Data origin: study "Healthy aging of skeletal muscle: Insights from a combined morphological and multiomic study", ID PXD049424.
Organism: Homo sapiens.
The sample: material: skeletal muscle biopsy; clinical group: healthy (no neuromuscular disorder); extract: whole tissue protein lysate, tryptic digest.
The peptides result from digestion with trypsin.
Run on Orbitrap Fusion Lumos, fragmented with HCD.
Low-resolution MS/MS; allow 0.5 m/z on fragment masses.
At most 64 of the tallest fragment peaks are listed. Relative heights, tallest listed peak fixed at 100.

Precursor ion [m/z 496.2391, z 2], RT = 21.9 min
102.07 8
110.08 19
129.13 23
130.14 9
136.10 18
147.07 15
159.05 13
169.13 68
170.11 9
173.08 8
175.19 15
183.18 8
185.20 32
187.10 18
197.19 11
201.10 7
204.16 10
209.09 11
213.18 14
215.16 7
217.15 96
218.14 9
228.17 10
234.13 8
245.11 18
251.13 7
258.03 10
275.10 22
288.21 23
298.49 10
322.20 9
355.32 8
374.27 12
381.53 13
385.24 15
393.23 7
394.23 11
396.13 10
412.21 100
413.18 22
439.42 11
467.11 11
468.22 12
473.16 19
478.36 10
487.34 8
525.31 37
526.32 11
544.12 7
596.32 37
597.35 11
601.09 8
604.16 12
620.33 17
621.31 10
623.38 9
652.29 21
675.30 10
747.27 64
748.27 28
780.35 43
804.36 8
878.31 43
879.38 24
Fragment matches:
147.07 y1 +K
204.16 y2 +G
275.10 y3 +A
412.21 y4 +H
525.31 y5 +I
596.32 y6 +A
747.27 y7 +C[Trioxidation]
374.27 y7²⁺
878.31 y8 +M
245.11 b2 +IM
396.13 b3 +C[Trioxidation]
467.11 b4 +A
187.10 y2-NH3
217.15 a2
487.34 p-H2O²⁺
110.08 H immonium
413.18 y4 M+1
526.32 y5 M+1
597.35 y6 M+1
748.27 y7 M+1
879.38 y8 M+1
Putative IDs:
1. IMC[Trioxidation]AIHAGK	very likely, 90%
Chemical formula: C40H70N12O13S2
Matched intensity: 51%
Cleavages seen: 8 of 8
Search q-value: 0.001
From protein: Nebulin (NEB, P20929)
Protein's organism: Homo sapiens
Residues the ladder does not order: none